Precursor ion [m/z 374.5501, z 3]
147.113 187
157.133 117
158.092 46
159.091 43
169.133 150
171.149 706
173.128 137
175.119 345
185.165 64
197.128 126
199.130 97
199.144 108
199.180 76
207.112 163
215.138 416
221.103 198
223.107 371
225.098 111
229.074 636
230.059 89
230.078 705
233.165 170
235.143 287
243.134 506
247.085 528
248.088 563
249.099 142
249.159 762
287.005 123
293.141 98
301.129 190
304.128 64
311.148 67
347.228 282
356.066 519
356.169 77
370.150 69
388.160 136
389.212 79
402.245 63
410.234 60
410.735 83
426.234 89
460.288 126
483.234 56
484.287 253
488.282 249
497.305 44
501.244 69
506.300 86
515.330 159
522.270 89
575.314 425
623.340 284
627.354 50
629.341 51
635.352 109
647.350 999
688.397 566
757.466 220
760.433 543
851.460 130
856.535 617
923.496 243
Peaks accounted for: 147.113 is y1 +K, 347.228 is y3 +SL, 484.287 is y4 +H, 647.350 is y5 +Y, 760.433 is y6 +I, 923.496 is y7 +Y, 199.144 is b2 +VV, 629.341 is y5-18, 171.149 is a2, 370.150 is YHS-18 internal, 388.160 is YHS internal, 501.244 is IYHS internal
Potential peptides: {"VVYIYHSLK": "99%"}
Modifications: none
Chemical formula: C55H84N12O13
Error: +0.3 ppm
Backbone bonds with an ion: 6 of 8
Protein match: Ribosomal oxygenase 2 (Riox2, Q8CD15)
Residues: 390-398
Protein's organism: Mus musculus
Neutral mass: 1120.628 Da
Stretches of unproven order: S7-L8

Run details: The biological source of the sample is Mus musculus. Sample conditions: material: RNA pull-down eluate from differentiated neuronal cell lysate; extract: desthiobiotinylated RNA affinity purification. Digest: trypsin. The peptides were measured on Q Exactive HF. The software merged each recognised isotope cluster into one peak at charge 1.